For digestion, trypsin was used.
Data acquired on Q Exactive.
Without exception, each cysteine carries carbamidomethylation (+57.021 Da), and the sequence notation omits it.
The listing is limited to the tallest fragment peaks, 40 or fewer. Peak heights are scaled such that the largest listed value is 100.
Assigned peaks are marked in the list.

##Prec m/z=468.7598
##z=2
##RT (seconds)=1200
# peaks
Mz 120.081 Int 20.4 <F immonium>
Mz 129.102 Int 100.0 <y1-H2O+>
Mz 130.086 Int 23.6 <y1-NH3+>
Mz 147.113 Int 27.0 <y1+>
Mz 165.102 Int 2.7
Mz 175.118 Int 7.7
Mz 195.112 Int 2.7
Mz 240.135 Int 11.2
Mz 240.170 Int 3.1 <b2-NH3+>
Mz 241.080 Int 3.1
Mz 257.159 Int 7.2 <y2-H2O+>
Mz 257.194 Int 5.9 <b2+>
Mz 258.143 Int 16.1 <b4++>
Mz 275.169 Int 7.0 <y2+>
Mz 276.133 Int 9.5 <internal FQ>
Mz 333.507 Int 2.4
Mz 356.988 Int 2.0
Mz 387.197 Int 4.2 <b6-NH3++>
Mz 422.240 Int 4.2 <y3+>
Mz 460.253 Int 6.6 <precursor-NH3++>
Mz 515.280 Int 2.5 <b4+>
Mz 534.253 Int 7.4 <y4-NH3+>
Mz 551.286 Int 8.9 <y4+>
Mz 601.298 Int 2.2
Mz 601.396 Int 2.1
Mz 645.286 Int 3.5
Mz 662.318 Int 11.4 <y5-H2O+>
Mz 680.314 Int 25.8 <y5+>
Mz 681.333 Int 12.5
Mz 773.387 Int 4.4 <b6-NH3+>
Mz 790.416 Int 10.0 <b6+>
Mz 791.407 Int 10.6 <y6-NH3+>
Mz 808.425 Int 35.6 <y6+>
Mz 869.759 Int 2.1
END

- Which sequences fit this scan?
  KKEEFQK
Probability correct: 90%
Next best: -

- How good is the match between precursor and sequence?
  Calculation gives m/z 468.7611, hence an error of -2.8 ppm.

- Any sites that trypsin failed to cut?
  The peptide has 2, after K1 and K2.